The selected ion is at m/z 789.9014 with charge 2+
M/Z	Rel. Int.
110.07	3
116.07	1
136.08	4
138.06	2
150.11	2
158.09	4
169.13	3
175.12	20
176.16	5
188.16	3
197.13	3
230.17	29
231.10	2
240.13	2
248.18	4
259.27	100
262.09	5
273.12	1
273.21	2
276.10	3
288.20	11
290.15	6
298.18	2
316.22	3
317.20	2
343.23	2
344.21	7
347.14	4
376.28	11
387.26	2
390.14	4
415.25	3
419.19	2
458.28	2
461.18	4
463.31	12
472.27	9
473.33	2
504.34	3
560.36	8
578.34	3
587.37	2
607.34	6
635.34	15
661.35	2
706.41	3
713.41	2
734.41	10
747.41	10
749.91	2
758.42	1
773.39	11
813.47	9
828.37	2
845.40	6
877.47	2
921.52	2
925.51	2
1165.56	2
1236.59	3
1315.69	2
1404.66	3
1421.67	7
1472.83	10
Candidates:
  (+229.16)-NAGYVPVTEEDR (99%)
Calculated monoisotopic mass: 1577.7888 Da
Species: Bacillus subtilis
Precursor neutral mass: 1577.788 Da
Order taken from the database: P6-E9
Matched peaks: [(230.17, "tag ion"), (175.12, "y1"), (635.34, "b4"), (734.41, "b5"), (472.27, "b3"), (344.21, "b1"), (607.34, "a4"), (290.15, "y2"), (845.40, "y7"), (158.09, "y1-NH3"), (136.08, "Y immonium"), (706.41, "a5"), (316.22, "a1"), (415.25, "b2"), (828.37, "y7-NH3"), (419.19, "y3"), (387.26, "a2"), (298.18, "internal PVT"), (273.12, "y2-NH3")]

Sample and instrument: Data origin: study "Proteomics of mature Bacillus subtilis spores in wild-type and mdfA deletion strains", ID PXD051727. Sample source (organism): Bacillus subtilis PY79. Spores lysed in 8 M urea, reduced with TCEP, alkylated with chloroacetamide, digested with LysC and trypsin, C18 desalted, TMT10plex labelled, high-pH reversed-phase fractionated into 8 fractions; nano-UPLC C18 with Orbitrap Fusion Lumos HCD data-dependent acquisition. The sample: strain: PY79; material: mature spores; extract: high pH reversed-phase peptide fraction; fraction: 1. The proteins underwent trypsin digestion.